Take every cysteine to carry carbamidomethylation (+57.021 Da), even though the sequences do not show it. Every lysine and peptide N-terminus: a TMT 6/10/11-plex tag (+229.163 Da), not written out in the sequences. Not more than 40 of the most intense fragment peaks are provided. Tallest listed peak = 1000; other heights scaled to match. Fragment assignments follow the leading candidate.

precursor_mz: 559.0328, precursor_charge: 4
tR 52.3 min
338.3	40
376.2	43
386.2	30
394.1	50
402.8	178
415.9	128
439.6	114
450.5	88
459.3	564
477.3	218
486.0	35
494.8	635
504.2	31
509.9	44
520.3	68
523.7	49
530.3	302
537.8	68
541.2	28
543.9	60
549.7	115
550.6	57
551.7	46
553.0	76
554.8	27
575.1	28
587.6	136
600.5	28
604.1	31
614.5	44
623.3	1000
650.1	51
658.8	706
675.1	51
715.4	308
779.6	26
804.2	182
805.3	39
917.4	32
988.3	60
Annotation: y1 = 376.2; y4(2+) = 386.2; y6(2+) = 530.3; y7(2+) = 623.3; y7(3+) = 415.9; y8(2+) = 658.8; y8(3+) = 439.6; y9(2+) = 715.4; y9(3+) = 477.3; y10(2+) = 779.6; b3 = 604.1; b4 = 675.1; b5 = 804.2; b5(2+) = 402.8; b6 = 917.4; b6(2+) = 459.3; b7 = 988.3; b7(2+) = 494.8; b8(2+) = 587.6; b5 iso1 = 805.3
Leading candidate: YPNAELAWCQEEHK - 99%
Calculated monoisotopic mass: 2232.1039 Da
Mass error: -0.8 ppm
Explained intensity: 82%
Protein: 2-oxoglutarate dehydrogenase complex component E1 (Ogdh, Q60597)
Location: 948-961
Neutral mass: 2232.102 Da
Residues whose order the peaks leave open: Y1-N3, C9-Q10, E11-H13

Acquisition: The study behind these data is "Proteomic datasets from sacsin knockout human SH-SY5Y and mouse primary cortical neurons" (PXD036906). The sample was sourced from Mus musculus. Proteolysis was carried out with trypsin. The method of fragmentation was CID. Fragment m/z values are accurate only to about 0.5.